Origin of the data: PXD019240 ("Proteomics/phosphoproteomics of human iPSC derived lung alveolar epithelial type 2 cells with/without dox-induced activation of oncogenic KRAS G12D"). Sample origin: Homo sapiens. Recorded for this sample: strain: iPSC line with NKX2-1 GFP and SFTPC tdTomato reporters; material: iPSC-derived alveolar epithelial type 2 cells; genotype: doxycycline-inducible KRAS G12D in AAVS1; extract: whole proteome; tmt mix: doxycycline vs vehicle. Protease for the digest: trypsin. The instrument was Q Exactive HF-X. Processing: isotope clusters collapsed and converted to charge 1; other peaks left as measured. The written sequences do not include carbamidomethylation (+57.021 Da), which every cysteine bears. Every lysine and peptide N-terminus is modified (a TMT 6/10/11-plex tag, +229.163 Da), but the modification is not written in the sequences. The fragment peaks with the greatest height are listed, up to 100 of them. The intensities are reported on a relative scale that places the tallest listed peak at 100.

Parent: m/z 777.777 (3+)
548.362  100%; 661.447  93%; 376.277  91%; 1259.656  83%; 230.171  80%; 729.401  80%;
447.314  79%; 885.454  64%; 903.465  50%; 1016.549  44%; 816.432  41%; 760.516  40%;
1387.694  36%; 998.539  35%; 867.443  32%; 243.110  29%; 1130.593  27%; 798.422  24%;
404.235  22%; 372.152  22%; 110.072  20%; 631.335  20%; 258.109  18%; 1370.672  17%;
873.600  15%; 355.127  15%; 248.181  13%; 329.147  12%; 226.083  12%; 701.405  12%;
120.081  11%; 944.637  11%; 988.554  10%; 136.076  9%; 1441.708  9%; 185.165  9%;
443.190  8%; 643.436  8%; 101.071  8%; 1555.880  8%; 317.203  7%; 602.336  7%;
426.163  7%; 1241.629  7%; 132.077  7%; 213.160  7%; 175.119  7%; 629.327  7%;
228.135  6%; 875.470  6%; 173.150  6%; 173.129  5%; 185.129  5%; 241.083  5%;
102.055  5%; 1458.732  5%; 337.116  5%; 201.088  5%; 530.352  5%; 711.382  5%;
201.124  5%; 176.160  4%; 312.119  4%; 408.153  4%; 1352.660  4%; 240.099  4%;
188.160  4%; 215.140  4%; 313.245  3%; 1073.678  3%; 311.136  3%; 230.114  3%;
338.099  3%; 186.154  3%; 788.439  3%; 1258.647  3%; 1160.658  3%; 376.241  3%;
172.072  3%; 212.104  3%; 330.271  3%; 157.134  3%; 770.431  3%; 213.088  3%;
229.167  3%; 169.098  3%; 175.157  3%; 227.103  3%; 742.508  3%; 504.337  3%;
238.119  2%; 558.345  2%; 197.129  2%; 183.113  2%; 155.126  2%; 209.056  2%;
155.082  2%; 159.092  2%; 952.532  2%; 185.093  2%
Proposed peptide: SSPEVSSINQEALVLTAK [firm, 99%]
PTMs: only the fixed ones | Backbone bonds with an ion: 15 of 17 | Protein match: Chromatin accessibility complex protein 1 (CHRAC1, Q9NRG0) | Residues: 30-47 | Neutral mass: 2330.309 Da | Order not fixed by the main ion series: P3-V5
Ions assigned:
101.071	immonium Q
102.055	immonium E
157.134	int AL-CO
173.129	int SI-CO
183.113	int SI-H2O
185.093	int SP
185.129	int AL
185.165	int LV-CO
197.129	int LT-H2O
201.088	int EA
201.124	int SI
213.160	int LV
215.140	int LT
227.103	int PE
228.135	int IN
230.114	int QE-CO
230.171	cleaved tag
240.099	int QE-H2O
243.110	int NQ
258.109	int QE
311.136	int QEA-H2O
317.203	b1
329.147	int QEA
372.152	int NQE
376.241	a2
376.277	y1
404.235	b2
443.190	int NQEA
447.314	y2
530.352	y3-H2O
548.362	y3
643.436	y4-H2O
661.447	y4
701.405	a5
729.401	b5
742.508	y5-H2O
760.516	y5
788.439	a6
798.422	b6-H2O
816.432	b6
873.600	y6
875.470	a7
885.454	b7-H2O
903.465	b7
944.637	y7
988.554	a8
998.539	b8-H2O
1016.549	b8
1073.678	y8
1130.593	b9
1241.629	b10-NH3
1258.647	b10
1370.672	b11-NH3
1387.694	b11
1441.708	b12-NH3
1458.732	b12